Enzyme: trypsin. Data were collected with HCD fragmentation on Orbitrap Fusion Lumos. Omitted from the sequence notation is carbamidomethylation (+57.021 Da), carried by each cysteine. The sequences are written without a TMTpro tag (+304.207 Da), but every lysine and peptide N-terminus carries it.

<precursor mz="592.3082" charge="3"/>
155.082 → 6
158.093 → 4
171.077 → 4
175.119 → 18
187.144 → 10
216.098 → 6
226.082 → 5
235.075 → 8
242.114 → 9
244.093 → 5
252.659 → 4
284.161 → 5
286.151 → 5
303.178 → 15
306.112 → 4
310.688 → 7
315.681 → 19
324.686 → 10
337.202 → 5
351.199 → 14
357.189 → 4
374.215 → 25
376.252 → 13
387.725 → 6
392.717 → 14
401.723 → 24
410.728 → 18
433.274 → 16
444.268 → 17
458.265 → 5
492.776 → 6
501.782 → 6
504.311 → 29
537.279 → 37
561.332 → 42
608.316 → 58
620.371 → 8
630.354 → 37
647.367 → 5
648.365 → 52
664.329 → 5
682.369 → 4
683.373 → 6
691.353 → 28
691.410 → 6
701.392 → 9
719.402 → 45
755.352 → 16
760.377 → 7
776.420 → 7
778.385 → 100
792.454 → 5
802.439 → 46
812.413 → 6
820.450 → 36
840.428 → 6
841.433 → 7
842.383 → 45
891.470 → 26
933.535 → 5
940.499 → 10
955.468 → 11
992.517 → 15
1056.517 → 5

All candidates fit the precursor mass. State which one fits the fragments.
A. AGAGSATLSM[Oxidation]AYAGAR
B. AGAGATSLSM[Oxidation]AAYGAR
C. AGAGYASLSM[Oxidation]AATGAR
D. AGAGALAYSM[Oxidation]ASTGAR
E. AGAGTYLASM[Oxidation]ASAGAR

The answer is A.

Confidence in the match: 0.99
Annotation: 778.39 (y8-CH4SO); 608.32 (y6); 648.37 (b5); 802.44 (b7-H2O); 842.38 (y8); 719.40 (b6); 561.33 (b4); 537.28 (y5); 630.35 (b5-H2O); 820.45 (b7); 504.31 (b3); 691.35 (y7-CH4SO); 891.47 (y9-CH4SO); 374.22 (y4); 175.12 (y1); 755.35 (y7); 433.27 (b2); 992.52 (y10-CH4SO); 303.18 (y3); 376.25 (b1); 955.47 (y9); 701.39 (b6-H2O); 620.37 (a5); 235.08 (SM[Oxidation] internal); 216.10 (AGS internal); 691.41 (a6); 933.54 (b8); 792.45 (a7); 286.15 (y3-NH3); 1056.52 (y10); 158.09 (y1-NH3); 357.19 (y4-NH3); 306.11 (SM[Oxidation]A internal)